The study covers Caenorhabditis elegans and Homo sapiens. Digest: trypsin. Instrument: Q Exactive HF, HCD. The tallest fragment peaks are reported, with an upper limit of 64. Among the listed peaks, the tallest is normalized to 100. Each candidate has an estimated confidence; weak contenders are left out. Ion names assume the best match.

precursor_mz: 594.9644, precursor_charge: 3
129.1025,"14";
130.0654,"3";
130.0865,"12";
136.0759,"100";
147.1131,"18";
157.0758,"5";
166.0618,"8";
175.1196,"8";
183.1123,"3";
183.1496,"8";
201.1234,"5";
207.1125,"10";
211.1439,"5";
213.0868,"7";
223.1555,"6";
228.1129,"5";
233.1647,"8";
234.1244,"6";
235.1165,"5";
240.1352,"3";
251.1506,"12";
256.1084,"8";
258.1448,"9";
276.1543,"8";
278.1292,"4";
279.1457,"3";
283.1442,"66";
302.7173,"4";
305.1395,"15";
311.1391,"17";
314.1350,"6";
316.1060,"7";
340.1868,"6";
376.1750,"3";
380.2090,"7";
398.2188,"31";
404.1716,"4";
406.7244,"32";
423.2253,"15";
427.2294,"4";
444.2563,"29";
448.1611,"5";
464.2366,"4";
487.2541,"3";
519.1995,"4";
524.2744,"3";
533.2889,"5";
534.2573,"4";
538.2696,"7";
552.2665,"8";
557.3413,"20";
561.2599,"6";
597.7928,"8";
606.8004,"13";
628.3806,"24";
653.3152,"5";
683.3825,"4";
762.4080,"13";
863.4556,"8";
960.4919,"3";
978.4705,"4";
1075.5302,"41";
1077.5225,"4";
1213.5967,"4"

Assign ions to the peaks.
y1	147.1131
y2	276.1543
y3	423.2253
y4	552.2665
y6	762.4080
y7	863.4556
y8	978.4705
y9	1075.5302
y9++	538.2696
y10++	606.8004
b2	311.1391
y1-H2O	129.1025
y1-NH3	130.0865
y2-H2O	258.1448
y4-H2O	534.2573
y10-H2O++	597.7928
b10-H2O	1213.5967
a2	283.1442
int. PI-CO	183.1496
int. PI	211.1439
int. PD	213.0868
int. IH-CO	223.1555
int. IH	251.1506
int. PDT	314.1350
int. PIE	340.1868
int. FIH	398.2188
int. PIEF	487.2541
int. PDTPI	524.2744
int. PDTPIE	653.3152
imm(Y)	136.0759

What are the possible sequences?
FYFIHPDTPIEFEK (confident)

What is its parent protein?
CX domain-containing protein (CELE_F38B7.2, A5Z2T1, Caenorhabditis elegans), residues 63 to 76.